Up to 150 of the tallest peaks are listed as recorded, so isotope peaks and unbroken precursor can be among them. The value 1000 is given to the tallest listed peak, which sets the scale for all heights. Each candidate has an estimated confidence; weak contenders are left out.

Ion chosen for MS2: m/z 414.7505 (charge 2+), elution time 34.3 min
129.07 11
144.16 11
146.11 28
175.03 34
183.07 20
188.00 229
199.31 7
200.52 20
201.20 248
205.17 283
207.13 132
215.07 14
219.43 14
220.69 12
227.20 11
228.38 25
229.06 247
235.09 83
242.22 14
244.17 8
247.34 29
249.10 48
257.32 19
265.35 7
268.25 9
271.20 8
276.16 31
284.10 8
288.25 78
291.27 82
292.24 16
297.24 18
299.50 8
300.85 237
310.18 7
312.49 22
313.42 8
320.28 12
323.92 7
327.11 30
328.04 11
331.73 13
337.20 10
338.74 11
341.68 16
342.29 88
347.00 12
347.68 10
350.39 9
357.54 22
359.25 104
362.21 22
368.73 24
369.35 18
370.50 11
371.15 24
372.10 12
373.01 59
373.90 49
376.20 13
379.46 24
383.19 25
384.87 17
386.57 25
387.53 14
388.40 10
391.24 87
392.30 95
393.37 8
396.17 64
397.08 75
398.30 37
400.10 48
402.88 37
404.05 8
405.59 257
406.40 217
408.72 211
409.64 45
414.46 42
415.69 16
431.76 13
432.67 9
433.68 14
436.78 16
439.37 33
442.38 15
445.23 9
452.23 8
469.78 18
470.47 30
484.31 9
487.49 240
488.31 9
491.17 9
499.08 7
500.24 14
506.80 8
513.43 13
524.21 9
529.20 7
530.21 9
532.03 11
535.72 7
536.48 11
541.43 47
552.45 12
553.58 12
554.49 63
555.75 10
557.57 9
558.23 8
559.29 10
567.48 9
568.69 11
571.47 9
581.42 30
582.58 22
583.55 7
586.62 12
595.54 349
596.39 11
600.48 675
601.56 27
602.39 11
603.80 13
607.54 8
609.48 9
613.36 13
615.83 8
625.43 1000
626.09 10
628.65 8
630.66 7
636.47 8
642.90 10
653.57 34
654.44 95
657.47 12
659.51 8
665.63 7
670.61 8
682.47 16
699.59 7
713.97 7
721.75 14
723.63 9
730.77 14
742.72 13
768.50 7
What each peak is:
ion	m/z
y1	175.03
a2	201.20
b2	229.06
y2	288.25
y5++	300.85
b3	342.29
y3	359.25
y4	487.49
y4 isotope	488.31
b5	541.43
y5	600.48
y5 isotope	601.56
b6	654.44
Peptide: DIIQALR, likely
Measured neutral mass: 827.486 Da

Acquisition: Recorded for this sample: organism: Glycine max (soybean). Digestion was done with trypsin. The experiment used LTQ Orbitrap as its mass spectrometer. Expect fragment mass errors of up to 0.5 m/z.